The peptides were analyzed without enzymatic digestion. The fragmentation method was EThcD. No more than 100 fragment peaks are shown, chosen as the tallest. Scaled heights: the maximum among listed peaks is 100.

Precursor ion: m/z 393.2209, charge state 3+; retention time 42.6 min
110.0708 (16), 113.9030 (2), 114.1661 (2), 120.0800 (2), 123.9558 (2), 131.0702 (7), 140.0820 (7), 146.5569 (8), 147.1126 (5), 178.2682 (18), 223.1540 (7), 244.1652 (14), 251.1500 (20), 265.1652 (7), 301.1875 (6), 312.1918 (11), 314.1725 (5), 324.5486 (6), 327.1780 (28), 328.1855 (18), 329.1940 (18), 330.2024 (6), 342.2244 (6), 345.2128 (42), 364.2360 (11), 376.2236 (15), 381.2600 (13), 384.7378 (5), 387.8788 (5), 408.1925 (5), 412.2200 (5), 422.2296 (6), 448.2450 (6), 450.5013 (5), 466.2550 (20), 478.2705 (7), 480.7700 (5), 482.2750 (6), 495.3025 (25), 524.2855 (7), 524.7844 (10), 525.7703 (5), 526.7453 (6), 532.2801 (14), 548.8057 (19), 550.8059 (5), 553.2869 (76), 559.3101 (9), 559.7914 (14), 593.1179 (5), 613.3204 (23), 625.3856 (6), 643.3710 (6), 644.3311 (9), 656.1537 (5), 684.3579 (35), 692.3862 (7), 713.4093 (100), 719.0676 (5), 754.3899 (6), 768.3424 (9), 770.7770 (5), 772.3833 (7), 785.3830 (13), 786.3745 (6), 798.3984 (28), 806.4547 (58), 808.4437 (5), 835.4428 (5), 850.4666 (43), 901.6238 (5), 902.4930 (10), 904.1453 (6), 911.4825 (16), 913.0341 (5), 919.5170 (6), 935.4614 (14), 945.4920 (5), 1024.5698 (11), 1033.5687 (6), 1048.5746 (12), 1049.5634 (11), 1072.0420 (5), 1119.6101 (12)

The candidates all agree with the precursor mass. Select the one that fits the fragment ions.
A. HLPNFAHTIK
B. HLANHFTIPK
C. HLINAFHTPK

C, sequence HLINAFHTPK.

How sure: very strong, 99%
Annotated peaks: 713.41 = c6; 850.47 = c7; 345.21 = y3; 684.36 = z6; 798.40 = z7; 495.30 = c4; 613.32 = z5; 466.26 = z4; 251.15 = b2; 329.19 = z3; 328.19 = y3-17; 110.07 = H immonium; 911.48 = z8; 244.17 = y2; 381.26 = c3; 1048.57 = c9; 364.24 = b3; 1024.57 = z9; 524.78 = c9^2+; 223.15 = a2; 482.28 = y4; 330.20 = z3+1; 147.11 = y1; 120.08 = F immonium